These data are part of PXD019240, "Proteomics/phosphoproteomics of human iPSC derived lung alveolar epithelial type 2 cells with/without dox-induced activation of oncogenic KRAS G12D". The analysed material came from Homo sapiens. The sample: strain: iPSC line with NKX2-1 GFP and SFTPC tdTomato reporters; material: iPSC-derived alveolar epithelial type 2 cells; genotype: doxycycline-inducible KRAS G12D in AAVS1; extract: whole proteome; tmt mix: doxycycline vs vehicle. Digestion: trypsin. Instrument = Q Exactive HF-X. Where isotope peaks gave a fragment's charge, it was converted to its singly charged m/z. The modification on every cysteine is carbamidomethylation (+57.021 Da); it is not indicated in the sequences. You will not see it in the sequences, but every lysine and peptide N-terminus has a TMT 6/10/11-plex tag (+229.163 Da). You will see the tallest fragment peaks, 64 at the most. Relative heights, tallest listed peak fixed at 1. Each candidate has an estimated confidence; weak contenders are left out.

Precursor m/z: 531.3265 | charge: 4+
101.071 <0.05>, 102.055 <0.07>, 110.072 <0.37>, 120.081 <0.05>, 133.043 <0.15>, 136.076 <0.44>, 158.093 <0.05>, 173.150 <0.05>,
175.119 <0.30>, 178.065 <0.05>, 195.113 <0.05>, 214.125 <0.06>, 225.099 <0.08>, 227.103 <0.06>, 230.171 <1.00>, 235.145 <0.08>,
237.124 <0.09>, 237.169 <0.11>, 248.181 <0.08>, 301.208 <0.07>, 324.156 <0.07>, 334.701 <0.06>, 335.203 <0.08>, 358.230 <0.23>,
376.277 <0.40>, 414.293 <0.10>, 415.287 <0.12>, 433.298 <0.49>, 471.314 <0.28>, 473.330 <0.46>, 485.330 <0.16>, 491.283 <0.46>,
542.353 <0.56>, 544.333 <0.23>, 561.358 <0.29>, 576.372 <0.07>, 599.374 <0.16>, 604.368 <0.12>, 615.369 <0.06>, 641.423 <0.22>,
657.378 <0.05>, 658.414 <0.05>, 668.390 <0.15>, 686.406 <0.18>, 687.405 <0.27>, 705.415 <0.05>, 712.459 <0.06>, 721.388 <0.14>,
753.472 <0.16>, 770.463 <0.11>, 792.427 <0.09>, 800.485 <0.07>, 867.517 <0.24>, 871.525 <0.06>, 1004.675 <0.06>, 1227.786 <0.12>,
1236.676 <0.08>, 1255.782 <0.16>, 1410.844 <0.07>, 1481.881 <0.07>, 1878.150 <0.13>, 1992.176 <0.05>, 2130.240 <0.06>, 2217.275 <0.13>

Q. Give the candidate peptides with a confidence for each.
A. QLAVAEGKPPEAPK
How sure: firm

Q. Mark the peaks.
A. {"y1 +K": 376.277, "y2 +P": 473.330, "y2²⁺": 237.169, "y5 +PEA": 770.463, "y6 +P": 867.517, "y9 +EGK": 1410.844, "y10 +A": 1481.881, "b1 +Q": 358.230, "b2 +L": 471.314, "b3 +A": 542.353, "b4 +V": 641.423, "b5 +A": 712.459, "b8 +EGK": 1255.782, "a8": 1227.786, "internal PPE": 324.156, "internal EGK": 544.333, "internal AEGK": 615.369, "immonium Q": 101.071, "immonium E": 102.055, "intact tag": 230.171}

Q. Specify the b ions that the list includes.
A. b1, b2, b3, b4, b5 and b8.

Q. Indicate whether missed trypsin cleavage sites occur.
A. Count: 0.